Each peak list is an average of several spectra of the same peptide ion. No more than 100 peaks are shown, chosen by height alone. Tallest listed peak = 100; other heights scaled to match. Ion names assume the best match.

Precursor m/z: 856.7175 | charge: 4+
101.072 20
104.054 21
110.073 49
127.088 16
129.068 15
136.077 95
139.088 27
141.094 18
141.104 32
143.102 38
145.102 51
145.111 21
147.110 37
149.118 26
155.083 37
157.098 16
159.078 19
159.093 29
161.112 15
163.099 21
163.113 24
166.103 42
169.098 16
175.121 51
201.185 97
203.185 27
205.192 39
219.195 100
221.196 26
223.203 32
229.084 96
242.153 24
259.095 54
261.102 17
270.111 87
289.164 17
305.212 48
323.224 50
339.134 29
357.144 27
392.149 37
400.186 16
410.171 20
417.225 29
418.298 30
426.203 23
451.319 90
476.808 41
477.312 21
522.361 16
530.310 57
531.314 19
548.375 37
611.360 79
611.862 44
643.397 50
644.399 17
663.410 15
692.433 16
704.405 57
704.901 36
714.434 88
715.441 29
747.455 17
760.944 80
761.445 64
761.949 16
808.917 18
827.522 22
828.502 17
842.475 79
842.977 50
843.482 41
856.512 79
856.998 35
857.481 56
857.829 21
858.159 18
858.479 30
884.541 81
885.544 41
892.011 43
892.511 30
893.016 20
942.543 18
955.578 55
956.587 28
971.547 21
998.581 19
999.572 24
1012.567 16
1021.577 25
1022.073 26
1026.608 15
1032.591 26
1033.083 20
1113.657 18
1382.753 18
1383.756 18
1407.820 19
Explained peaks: immonium Q at 101.072, immonium Y at 136.077, immonium W at 159.093, y1+ at 175.121, internal AGL at 242.153, internal PGD at 270.111, y2+ at 289.164, whole tag at 305.212, internal PGDS at 357.144, y3+ at 417.225, b4++ at 476.808, b4++ 13C at 477.312, y4+ at 530.310, y4+ 13C at 531.314, b7++ at 611.360, b7++ 13C at 611.862, y5+ at 643.397, y5+ 13C at 644.399, b8++ at 704.405, b8++ 13C at 704.901, y6+ at 714.434, y6+ 13C at 715.441, b9++ at 760.944, b9++ 13C at 761.445, b9++ 13C2 at 761.949, y7+ at 827.522, b10++ at 842.475, b10++ 13C at 842.977, b10++ 13C2 at 843.482, y8+ at 884.541, y8+ 13C at 885.544, b11++ at 892.011, b11++ 13C at 892.511, b11++ 13C2 at 893.016, b12++ at 942.543, y9+ at 955.578, y9+ 13C at 956.587, b14-H2O++ at 1012.567, b14++ at 1021.577, b14++ 13C at 1022.073, y10+ at 1026.608, y11+ at 1113.657, y14+ at 1382.753, y14+ 13C at 1383.756, b8+ at 1407.820
Sequences that fit: {"[+304.2054]-SGAK[+304.2054]PGDWIYVTGTPGDSAAGLAILQNR": 0.99}
Modifications: an iTRAQ 8-plex tag on the N-terminus and an iTRAQ 8-plex tag on K4; Calculated monoisotopic mass: 3422.8408 Da; Bond coverage: 19 of 27; Source protein: Thiamine-monophosphate kinase (thiL, P0AGG0); Organism: Escherichia coli; Residues whose order the peaks leave open: S1-K4, P5-D7, G13-T14, P15-D17

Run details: Species of origin: Escherichia coli. The peptide ions were fragmented by HCD.